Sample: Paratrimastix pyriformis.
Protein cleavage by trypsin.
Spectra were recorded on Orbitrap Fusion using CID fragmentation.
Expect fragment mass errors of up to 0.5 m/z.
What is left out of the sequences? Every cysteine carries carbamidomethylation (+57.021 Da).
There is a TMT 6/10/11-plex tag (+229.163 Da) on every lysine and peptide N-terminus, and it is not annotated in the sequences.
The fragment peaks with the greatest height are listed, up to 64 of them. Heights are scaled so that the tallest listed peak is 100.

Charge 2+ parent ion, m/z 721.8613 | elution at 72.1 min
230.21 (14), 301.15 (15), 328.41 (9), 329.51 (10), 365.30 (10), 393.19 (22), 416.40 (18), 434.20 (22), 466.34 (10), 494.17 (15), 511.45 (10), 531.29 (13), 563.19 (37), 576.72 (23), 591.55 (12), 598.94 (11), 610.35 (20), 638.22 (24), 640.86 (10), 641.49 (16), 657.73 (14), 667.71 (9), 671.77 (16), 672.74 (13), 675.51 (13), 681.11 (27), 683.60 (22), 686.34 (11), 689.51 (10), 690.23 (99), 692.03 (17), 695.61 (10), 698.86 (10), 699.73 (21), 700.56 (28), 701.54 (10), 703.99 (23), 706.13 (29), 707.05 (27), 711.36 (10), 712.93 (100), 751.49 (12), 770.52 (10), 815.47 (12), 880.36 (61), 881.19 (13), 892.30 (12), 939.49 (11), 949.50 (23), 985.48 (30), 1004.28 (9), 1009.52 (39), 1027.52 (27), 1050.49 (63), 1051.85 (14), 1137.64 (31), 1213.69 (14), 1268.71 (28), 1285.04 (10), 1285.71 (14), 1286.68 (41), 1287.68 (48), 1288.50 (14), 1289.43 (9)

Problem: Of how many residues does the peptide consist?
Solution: Residues: 10.

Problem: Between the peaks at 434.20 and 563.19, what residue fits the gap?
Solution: Spacing 128.99 -> glutamate (E), residue mass 129.04.

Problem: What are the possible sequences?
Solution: YTGSLEEQMR, 0.99

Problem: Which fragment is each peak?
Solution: 365.30 [a1], 393.19 [b1], 434.20 [y3], 466.34 [a2], 494.17 [b2], 563.19 [y4], 610.35 [a4], 638.22 [b4], 712.93 [prec-18^2+], 751.49 [b5], 880.36 [b6], 881.19 [b6 iso1], 892.30 [y7], 949.50 [y8], 1009.52 [b7], 1050.49 [y9], 1137.64 [b8], 1268.71 [b9]